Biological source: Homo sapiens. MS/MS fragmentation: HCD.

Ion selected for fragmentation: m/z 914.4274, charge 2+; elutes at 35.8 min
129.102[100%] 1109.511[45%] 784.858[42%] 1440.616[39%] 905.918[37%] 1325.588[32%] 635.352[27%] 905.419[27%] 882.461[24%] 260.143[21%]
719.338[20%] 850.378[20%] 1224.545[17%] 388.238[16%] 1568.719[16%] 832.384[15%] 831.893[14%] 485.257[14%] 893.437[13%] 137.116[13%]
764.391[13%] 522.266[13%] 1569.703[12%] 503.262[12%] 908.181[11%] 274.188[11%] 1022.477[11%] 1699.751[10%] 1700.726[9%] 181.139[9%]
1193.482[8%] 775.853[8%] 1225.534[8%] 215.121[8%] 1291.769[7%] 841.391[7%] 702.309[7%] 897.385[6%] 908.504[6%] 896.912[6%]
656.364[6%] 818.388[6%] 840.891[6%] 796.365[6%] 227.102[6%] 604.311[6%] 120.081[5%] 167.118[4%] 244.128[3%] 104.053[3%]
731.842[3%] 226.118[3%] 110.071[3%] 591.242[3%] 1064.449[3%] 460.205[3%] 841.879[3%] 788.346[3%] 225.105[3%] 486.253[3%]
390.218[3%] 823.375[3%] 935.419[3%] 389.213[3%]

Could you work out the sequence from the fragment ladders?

Given a precursor m/z of 914.4274 and a charge of 2+, the neutral mass equals 1826.840 Da.

For the y series, read from the C-terminus and start from water plus a proton (19.018):
y? 522.266: +503.248 = a stretch of undetermined residues
y? 635.352: +113.086 = L/I
y? 764.391: +129.039 = E
y? 893.437: +129.046 = E
y? 1022.477: +129.040 = E
y? 1109.511: +87.034 = S
y? 1224.545: +115.034 = D
y? 1325.588: +101.043 = T
y? 1440.616: +115.028 = D
y? 1568.719: +128.103 = K
y? 1699.751: +131.032 = M
What remains between the final y ion and the whole peptide (MH+)? 128.10 = K

b ladder, starting at 1.007 for a proton, read from the N-terminus:
b2 260.143: +259.136 = a gap that may be K + M (this step gives no order)
b3 388.238: +128.095 = K
b4 503.262: +115.024 = D
b5 604.311: +101.049 = T
b6 719.338: +115.027 = D
b8 935.419: +216.081 = a gap that may be D + T, or E + S (this step gives no order)
b9 1064.449: +129.030 = E
b10 1193.482: +129.033 = E

From these steps alone: KMKDTDSEEEL<gap 503.248>. Read L as L or I.

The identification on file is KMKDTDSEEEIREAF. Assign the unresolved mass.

503.248 Da is REAF, whose residues add up to 503.249.
Calculated mass 1826.836 Da; observed 1826.840 Da.

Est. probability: 0.99
Assigned peaks:
| m/z | ion |
|---|---|
| 522.266 | y4 |
| 635.352 | y5 +I |
| 764.391 | y6 +E |
| 893.437 | y7 +E |
| 1022.477 | y8 +E |
| 1109.511 | y9 +S |
| 1224.545 | y10 +D |
| 1325.588 | y11 +T |
| 1440.616 | y12 +D |
| 1568.719 | y13 +K |
| 784.858 | y13^2+ |
| 1699.751 | y14 +M |
| 850.378 | y14^2+ |
| 260.143 | b2 +KM |
| 388.238 | b3 +K |
| 503.262 | b4 +D |
| 604.311 | b5 +T |
| 719.338 | b6 +D |
| 935.419 | b8 +SE |
| 1064.449 | b9 +E |
| 1193.482 | b10 +E |
| 731.842 | b12^2+ +IR |
| 796.365 | b13^2+ +E |
| 831.893 | b14^2+ +A |
| 775.853 | y13-H2O^2+ |
| 485.257 | b4-H2O |
| 702.309 | b6-NH3 |
| 823.375 | b14-NH3^2+ |
| 905.419 | precursor-H2O^2+ |
| 905.918 | precursor-NH3^2+ |
| 244.128 | int(KD) |
| 460.205 | int(KDTD) |
| 104.053 | imm(M) |
| 120.081 | imm(F) |